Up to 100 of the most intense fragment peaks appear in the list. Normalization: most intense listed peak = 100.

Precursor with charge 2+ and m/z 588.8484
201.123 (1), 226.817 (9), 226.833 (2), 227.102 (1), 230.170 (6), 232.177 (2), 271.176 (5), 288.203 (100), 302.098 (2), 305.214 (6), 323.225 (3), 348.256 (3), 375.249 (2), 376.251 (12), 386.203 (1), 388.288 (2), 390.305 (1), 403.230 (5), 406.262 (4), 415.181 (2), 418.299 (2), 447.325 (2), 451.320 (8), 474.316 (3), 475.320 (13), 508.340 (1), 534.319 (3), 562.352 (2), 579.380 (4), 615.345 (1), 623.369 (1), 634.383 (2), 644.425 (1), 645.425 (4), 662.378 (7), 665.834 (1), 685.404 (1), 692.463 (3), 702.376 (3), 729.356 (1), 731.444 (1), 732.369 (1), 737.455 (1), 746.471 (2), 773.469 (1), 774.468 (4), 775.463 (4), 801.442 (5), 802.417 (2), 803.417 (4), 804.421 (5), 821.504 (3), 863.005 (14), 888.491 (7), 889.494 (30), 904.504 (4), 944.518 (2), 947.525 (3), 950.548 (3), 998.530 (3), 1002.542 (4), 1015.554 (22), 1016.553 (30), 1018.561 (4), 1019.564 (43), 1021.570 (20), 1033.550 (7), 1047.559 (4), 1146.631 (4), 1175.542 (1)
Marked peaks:
mz,ion
288.203,y2 +IR
403.230,y3 +D
702.376,y6 +LGE
801.442,y7 +V
376.251,b1 +[TMTpro]-A
475.320,b2 +V
645.425,b4 +LG
774.468,b5 +E
889.494,b6 +D
271.176,y2-NH3
386.203,y3-NH3
348.256,a1
447.325,a2
746.471,a5
302.098,internal GED
415.181,internal LGED
305.214,intact tag
Assignment: [TMTpro]-AVLGEDIR (confidence 0.90)
Mods: a TMTpro tag on the N-terminus
Precursor mass error: -1.0 ppm
Matched intensity: 42%
Bond coverage: 5 of 7
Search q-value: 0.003

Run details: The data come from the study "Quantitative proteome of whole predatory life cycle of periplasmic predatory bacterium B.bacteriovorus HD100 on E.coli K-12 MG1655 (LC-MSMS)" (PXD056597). Taxonomy: Bdellovibrio bacteriovorus HD100. Sample details: strain: HD100 and K-12 MG1655; material: cell pellet; genotype: wild type; medium: Ca/HEPES buffer. Enzyme: trypsin. Spectra from Orbitrap Fusion Lumos.